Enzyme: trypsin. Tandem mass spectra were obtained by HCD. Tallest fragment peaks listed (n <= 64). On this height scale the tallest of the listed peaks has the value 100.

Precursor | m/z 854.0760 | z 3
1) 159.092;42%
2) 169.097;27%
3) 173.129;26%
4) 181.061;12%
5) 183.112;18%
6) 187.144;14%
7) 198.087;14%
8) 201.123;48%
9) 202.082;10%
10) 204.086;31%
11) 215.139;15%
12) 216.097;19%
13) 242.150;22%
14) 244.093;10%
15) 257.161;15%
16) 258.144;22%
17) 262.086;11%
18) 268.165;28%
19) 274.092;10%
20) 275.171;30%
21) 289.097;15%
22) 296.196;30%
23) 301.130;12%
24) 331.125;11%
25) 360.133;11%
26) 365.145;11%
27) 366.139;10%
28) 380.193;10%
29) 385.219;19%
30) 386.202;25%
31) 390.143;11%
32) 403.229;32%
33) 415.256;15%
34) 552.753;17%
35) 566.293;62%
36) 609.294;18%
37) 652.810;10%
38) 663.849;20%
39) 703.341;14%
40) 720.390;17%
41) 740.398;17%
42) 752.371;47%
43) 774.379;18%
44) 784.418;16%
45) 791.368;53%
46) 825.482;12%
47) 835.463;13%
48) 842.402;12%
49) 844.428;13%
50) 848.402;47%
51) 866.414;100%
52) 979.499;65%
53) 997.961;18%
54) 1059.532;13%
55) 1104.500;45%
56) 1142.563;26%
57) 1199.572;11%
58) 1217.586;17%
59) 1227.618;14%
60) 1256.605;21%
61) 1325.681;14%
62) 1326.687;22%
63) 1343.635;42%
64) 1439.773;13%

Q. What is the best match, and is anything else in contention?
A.
- VTITC[Carbamidomethyl]QASQDISNYLNWYQQK, very strong

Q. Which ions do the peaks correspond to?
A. 159.092: immonium W, 173.129: a2, 183.112: b2-H2O, 187.144: internal TI-CO, 198.087: internal SQ-H2O, 201.123: b2, 202.082: internal SN, 215.139: internal TI, 216.097: internal SQ, 244.093: internal QD, 257.161: y2-H2O, 258.144: y2-NH3, 262.086: internal TC[Carbamidomethyl], 275.171: y2, 289.097: internal C[Carbamidomethyl]Q, 296.196: b3-H2O, 301.130: internal NW, 331.125: internal SQD, 360.133: internal C[Carbamidomethyl]QA, 365.145: internal SNY, 385.219: y3-H2O, 386.202: y3-NH3, 390.143: internal TC[Carbamidomethyl]Q, 403.229: y3, 415.256: b4, 566.293: y4, 703.341: b6, 752.371: y5, 774.379: b7, 848.402: p-NH3(3+), 866.414: y6, 979.499: y7, 1104.500: b10, 1142.563: y8, 1199.572: b11-H2O, 1217.586: b11, 1256.605: y9, 1343.635: y10

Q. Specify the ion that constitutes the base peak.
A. m/z: 866.414 | Ion: y6 | Description: the last 6 residues (NWYQQK), charge 1+

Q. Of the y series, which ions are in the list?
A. y2, y3, y4, y5, y6, y7, y8, y9 and y10.